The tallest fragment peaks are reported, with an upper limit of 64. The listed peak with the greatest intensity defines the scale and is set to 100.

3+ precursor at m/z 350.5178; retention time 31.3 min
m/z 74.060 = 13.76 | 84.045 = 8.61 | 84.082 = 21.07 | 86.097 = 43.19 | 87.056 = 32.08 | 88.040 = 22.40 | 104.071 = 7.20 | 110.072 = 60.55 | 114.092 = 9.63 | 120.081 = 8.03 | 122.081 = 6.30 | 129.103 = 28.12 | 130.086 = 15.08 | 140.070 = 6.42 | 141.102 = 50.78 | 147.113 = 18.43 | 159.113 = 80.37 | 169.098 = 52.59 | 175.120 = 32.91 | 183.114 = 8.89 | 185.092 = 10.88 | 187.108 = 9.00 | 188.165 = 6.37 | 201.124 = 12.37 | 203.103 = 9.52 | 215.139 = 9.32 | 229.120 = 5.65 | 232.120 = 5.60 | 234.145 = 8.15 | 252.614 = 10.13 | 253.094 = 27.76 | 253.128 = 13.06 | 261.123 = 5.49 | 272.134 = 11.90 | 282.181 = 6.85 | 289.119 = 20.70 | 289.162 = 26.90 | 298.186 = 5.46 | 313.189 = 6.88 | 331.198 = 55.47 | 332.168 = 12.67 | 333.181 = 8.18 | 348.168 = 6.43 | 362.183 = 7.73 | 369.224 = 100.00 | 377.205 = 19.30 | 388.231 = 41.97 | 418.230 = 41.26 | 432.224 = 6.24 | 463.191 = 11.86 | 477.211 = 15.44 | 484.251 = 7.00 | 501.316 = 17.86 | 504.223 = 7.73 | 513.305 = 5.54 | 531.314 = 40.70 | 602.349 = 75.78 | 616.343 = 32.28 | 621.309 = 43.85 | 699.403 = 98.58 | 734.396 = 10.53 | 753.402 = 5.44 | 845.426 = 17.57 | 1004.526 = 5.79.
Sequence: SVELHDPPR
Probability correct: 0.99
Could also be: none
Modified residues: none
Elemental formula: C45H72N14O15
Calculated monoisotopic mass: 1048.5302 Da
Mass error: +1.3 ppm
Matched intensity: 35%
Cleavages seen: 6 of 8
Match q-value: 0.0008
Protein's organism: Homo sapiens
Residues whose order the peaks leave open: S1-V2
Peak identities: {"y1": 175.120, "y3": 369.224, "y4": 484.251, "y5": 621.309, "y6": 734.396, "y7++": 432.224, "b2": 187.108, "y7-H2O": 845.426, "b2-H2O": 169.098, "a2": 159.113, "immonium E-H2O": 84.045, "immonium L/I": 86.097, "immonium D": 88.040, "immonium H": 110.072}

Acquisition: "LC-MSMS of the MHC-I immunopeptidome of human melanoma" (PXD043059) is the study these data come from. The sample was taken from Homo sapiens. Experimental condition: extract: MHC class I immunoprecipitated peptides. Protease: none. For these measurements the instrument was orbitrap.